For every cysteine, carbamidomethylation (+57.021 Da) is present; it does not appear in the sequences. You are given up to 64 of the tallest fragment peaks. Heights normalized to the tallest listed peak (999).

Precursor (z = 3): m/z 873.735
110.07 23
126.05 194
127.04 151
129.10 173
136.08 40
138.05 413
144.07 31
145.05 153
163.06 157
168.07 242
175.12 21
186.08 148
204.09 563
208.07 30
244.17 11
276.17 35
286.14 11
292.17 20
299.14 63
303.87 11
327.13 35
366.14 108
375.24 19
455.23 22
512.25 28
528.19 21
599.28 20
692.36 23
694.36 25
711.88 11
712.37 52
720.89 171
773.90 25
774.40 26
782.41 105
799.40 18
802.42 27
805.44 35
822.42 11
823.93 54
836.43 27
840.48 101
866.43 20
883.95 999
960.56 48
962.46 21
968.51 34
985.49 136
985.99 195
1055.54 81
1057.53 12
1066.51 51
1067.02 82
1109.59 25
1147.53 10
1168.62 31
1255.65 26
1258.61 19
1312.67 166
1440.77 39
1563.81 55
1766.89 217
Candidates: {"YYKGSLSYLN[Glycan:HexNAc2Hex4]VTR picked at isotope +1": "90%"}
Modifications: an N-glycan of composition HexNAc2Hex4 on N10
Chemical formula: C112H176N20O51
Monoisotopic mass: 2617.1793 Da
Matched intensity: 67%
Protein: Cathepsin D (CTSD, P07339)
Protein positions: 254-266
Residues the ladder does not order: L9-N10
Assigned peaks: 883.95 -> Y1++; 204.09 -> HexNAc; 138.05 -> HexNAc fragment; 168.07 -> HexNAc-2H2O; 1766.89 -> Y1; 985.99 -> Y2++ isotope; 186.08 -> HexNAc-H2O; 985.49 -> Y2++; 366.14 -> HexHexNAc; 782.41 -> Y0++; 1067.02 -> Y3++ isotope; 299.14 -> a2; 1563.81 -> Y0; 712.37 -> b6; 1066.51 -> Y3++; 136.08 -> immonium Y; 327.13 -> b2; 276.17 -> y2; 144.07 -> HexNAc fragment; 512.25 -> b4; 694.36 -> b6-H2O; 1109.59 -> y10; 455.23 -> b3; 528.19 -> Hex2HexNAc; 175.12 -> y1; 962.46 -> b8; 292.17 -> int(YK); 599.28 -> b5; 375.24 -> y3; 799.40 -> b7; 1057.53 -> b9-H2O; 1147.53 -> Y4++

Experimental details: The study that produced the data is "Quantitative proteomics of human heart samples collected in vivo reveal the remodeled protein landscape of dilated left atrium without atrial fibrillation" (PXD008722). The analysed material came from Homo sapiens. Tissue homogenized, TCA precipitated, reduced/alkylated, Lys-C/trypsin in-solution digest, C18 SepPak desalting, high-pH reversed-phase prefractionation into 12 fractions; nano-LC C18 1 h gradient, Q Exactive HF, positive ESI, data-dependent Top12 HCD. The sample: material: right atrium biopsy; clinical group: mitral valve regurgitation; fraction: 5. For digestion, trypsin was used. Fragmentation was carried out by HCD.